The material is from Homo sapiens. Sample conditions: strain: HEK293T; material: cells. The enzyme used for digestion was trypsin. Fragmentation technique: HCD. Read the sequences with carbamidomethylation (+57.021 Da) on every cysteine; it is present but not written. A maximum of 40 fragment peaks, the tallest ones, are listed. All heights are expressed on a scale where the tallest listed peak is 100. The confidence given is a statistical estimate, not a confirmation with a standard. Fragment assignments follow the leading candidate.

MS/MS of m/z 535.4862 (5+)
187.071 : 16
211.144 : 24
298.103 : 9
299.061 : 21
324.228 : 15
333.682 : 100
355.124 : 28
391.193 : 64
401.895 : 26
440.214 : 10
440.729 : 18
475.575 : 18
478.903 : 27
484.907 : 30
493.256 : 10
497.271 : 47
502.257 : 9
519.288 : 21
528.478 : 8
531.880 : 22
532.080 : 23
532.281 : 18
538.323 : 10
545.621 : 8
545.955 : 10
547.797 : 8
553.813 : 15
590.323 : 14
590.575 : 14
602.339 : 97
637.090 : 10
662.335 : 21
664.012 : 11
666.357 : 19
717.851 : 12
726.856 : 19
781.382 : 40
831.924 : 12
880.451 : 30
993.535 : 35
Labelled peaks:
mz,ion
391.193,y3
519.288,y4
666.357,y5
333.682,y5 2+
781.382,y6
880.451,y7
440.729,y7 2+
993.535,y8
497.271,y8 2+
553.813,y9 2+
602.339,y10 2+
401.895,y10 3+
187.071,b2
502.257,y4-NH3
298.103,b3-H2O
355.124,b4-H2O
662.335,b13-H2O 2+
726.856,b14-H2O 2+
831.924,b16-H2O 2+
531.880,parent-H2O 5+
532.080,parent-NH3 5+
211.144,int(PI)
324.228,int(PIL)
538.323,int(PILVD)
532.281,parent-NH3 5+ isotope
Rank 1: EGEGLGKNKEGNKEPILVDFKTDR (probable)
Calculated monoisotopic mass: 2672.3770 Da
Intensity explained: 78%
Protein match: Protein SON (SON, P18583)
Location: 2320-2343
Species: Homo sapiens